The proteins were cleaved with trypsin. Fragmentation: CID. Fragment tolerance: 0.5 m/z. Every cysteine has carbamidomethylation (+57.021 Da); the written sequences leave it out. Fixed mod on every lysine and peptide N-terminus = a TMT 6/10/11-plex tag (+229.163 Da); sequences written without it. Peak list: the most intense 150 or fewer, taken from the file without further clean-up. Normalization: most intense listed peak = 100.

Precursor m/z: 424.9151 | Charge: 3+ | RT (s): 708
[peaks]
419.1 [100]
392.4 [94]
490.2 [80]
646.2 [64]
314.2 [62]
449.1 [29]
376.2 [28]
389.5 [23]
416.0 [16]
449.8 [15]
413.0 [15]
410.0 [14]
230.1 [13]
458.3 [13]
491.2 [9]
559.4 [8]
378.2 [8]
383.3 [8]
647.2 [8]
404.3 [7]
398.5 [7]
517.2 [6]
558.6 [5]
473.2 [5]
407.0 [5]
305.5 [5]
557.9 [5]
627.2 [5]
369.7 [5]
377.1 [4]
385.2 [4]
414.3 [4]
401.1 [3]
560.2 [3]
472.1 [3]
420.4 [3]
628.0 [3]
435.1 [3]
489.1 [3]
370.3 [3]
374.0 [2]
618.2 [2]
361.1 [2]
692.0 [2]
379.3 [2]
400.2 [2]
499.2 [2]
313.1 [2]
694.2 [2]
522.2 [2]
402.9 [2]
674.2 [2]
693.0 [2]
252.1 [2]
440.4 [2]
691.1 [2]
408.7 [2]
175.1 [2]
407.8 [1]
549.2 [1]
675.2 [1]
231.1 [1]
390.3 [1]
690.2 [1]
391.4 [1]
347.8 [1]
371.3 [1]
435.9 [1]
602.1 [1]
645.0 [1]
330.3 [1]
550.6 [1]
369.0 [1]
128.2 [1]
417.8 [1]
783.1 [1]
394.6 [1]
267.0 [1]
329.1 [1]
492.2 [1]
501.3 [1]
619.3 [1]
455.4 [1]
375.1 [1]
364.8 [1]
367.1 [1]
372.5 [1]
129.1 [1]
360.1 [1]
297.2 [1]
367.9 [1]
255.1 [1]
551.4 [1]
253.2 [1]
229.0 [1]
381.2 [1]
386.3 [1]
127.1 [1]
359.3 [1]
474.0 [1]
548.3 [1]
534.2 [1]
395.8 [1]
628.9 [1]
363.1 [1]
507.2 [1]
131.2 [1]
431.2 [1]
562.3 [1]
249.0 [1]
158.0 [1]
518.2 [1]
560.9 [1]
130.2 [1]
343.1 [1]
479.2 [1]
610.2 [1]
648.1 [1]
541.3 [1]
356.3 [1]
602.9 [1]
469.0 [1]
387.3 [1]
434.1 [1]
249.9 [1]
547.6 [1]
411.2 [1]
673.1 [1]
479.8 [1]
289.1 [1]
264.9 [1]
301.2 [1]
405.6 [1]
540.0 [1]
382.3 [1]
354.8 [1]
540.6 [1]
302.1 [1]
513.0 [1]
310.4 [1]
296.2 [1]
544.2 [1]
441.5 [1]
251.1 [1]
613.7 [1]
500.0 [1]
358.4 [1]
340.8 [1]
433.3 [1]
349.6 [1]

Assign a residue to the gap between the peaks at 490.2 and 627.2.
The gap equals 137.0 and corresponds to histidine (H), which has a residue mass of 137.1.

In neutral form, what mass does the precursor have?
1271.723 Da, the result of (m/z minus 1.00728) times 3.

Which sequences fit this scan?
- VSTEHNK [98%]

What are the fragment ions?
314.2 y3(2+) | 376.2 y1 | 377.1 y1+i | 392.4 b5(2+) | 419.1 precursor-H2O(3+) | 449.1 b6(2+) | 489.1 a3 | 490.2 y2 | 491.2 y2+i | 517.2 b3 | 518.2 b3+i | 627.2 y3 | 646.2 b4 | 647.2 b4+i

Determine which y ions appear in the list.
y1, y2 and y3.

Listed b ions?
b3, b4, b5 and b6.

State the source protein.
Neurofibromin (Nf1, Q04690), residues 34 to 40.

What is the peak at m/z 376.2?
That peak, m/z 376.2, is y1: the last residue (K), charge 1+.